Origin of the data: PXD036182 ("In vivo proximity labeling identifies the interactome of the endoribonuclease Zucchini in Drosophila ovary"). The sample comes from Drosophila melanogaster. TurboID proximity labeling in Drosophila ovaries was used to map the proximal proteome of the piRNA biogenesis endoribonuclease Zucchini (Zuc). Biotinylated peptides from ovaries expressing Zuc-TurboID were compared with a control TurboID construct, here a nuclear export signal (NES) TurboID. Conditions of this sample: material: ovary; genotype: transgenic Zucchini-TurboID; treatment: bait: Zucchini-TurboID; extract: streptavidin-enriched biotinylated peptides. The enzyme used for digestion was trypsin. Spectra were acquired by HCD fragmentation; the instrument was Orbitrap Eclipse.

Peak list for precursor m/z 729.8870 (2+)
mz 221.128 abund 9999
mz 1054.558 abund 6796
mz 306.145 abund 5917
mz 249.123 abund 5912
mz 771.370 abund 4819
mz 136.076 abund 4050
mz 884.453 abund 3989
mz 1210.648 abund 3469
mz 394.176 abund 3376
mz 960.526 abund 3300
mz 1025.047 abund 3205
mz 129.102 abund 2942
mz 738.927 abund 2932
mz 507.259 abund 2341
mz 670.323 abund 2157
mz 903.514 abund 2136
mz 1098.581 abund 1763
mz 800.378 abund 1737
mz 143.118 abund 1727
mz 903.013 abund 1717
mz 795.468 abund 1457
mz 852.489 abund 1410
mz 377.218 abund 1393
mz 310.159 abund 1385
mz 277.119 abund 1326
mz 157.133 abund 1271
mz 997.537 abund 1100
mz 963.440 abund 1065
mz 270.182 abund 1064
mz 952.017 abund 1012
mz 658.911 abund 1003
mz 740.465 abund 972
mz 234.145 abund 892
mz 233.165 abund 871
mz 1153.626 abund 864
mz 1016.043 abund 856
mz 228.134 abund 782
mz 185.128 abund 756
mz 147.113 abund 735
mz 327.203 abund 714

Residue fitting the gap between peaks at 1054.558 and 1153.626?
They sit 99.068 apart, and that matches valine (V) (residue mass 99.068).

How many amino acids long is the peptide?
A total of 13 residues.

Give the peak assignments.
ion	m/z
y1	147.11
y2	234.15
y3	394.18
y4	507.26
y5	670.32
y6	771.37
y7	884.45
y8	997.54
y9	1054.56
y10	1153.63
y11	1210.65
b2	249.12
b3	306.15
y1-H2O	129.10
a2	221.13
VGL internal	270.18
GVGL internal	327.20
Y immonium	136.08

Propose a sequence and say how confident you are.
TFGVGLITYLC(+57.02)SK [confident, 99%]

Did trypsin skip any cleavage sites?
Missed sites: 0.

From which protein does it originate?
ATP synthase subunit b, mitochondrial (ATPsynB, Q94516), residues 68 to 80.